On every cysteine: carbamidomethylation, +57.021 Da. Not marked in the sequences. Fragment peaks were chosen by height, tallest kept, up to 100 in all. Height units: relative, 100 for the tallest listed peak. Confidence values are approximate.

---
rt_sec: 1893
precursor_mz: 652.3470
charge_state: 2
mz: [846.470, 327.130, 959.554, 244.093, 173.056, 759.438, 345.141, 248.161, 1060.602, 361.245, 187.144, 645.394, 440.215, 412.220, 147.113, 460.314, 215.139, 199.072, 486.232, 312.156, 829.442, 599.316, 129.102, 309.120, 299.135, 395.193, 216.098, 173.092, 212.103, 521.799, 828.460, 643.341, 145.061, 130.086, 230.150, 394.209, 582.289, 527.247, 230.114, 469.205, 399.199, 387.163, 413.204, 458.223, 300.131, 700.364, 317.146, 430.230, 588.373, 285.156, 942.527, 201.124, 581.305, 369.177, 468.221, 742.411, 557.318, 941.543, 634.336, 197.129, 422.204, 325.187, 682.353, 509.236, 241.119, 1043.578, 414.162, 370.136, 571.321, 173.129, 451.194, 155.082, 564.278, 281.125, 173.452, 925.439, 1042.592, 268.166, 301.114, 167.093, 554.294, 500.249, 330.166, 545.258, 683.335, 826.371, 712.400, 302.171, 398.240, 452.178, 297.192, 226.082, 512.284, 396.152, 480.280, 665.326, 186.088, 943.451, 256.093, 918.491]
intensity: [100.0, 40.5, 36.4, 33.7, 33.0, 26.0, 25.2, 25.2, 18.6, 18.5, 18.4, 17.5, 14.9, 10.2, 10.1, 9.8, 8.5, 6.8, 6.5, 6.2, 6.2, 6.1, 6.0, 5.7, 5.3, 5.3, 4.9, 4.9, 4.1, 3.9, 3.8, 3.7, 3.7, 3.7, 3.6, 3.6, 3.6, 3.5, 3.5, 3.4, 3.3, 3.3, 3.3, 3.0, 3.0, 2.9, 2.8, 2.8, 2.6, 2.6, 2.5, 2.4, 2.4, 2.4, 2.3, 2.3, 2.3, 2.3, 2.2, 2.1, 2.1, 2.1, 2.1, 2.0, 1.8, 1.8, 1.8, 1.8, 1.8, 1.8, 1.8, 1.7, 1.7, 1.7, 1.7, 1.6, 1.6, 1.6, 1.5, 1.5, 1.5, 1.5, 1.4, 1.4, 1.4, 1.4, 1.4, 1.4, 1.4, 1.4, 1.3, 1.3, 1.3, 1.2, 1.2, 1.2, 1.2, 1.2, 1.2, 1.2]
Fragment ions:
129.102 → y(1)-H2O+
130.086 → y(1)-NH3+
145.061 → a(2)+
147.113 → y(1)+
155.082 → internal-AT-H2O
173.056 → b(2)+
173.092 → internal-AT
173.129 → internal-LS-CO
186.088 → internal-GQ
187.144 → internal-TL-CO
197.129 → internal-TL-H2O
201.124 → internal-LS
212.103 → internal-GAT-H2O
215.139 → internal-TL
216.098 → a(3)+
226.082 → b(3)-H2O+
230.114 → internal-GAT
230.150 → y(2)-H2O+
244.093 → b(3)+
248.161 → y(2)+
285.156 → internal-GQV
300.131 → internal-NGQ
302.171 → internal-TLS
317.146 → a(4)+
327.130 → b(4)-H2O+
345.141 → b(4)+
361.245 → y(3)+
387.163 → internal-SNGQ
398.240 → internal-GQVI
399.199 → internal-NGQV
430.230 → a(5)+
440.215 → b(5)-H2O+
458.223 → b(5)+
460.314 → y(4)+
480.280 → y(9)++
521.799 → y(10)-H2O++
527.247 → b(6)-H2O+
545.258 → b(6)+
557.318 → y(11)-H2O++
588.373 → y(5)+
643.341 → prec-H2O++
645.394 → y(6)+
742.411 → y(7)-NH3+
759.438 → y(7)+
826.371 → b(9)-H2O+
828.460 → y(8)-H2O+
829.442 → y(8)-NH3+
846.470 → y(8)+
925.439 → b(10)-H2O+
941.543 → y(9)-H2O+
942.527 → y(9)-NH3+
943.451 → b(10)+
959.554 → y(9)+
1042.592 → y(10)-H2O+
1043.578 → y(10)-NH3+
1060.602 → y(10)+
Best match: DGATLSNGQVITK, 0.99
Modifications: none
Formula: C54H94N16O21
Precursor mass error: +1.2 ppm
Explained intensity: 82%
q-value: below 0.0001
Observed mass: 1302.679 Da

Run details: The study's record names Sulfurospirillum multivorans and Sulfurospirillum cavolei NBRC 109482. Sample conditions: material: cells; extract: crude extract, short SDS gel cleanup. For digestion, trypsin was used. The fragmentation method was HCD, and the measurements were made on Orbitrap Fusion.